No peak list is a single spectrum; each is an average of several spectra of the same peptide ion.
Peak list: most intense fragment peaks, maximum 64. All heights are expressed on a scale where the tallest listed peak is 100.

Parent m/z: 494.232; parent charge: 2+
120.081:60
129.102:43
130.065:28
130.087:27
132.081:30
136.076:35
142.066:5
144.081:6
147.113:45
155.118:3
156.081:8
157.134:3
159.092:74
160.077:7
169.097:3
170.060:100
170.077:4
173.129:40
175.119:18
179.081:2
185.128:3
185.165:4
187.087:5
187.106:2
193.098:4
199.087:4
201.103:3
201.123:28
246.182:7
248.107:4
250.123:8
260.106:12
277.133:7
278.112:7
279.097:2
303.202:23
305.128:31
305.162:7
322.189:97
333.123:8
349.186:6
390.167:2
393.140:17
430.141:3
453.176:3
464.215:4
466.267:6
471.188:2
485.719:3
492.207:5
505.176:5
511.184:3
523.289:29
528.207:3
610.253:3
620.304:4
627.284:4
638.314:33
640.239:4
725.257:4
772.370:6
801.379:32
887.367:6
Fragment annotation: 147.113 y1 +K, 246.182 y2 +V, 303.202 y3 +G, 466.267 y4 +Y, 523.289 y5 +G, 638.314 y6 +D, 801.379 y7 +Y, 129.102 y1-H2O, 130.087 y1-NH3, 620.304 y6-H2O, 485.719 precursor-NH3^2+, 278.112 int(GYG), 393.140 int(DGYG), 136.076 imm. Y, 159.092 imm. W
Top candidate: WYDGYGVK (confidence 0.99)
Cleavages seen: 7 of 7
From protein: Uncharacterized protein YodC (yodC, P64517)
Protein positions: 32-39
Species: Escherichia coli
Residues whose order the peaks leave open: none

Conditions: The sample is from Escherichia coli. Peptides were fragmented with HCD.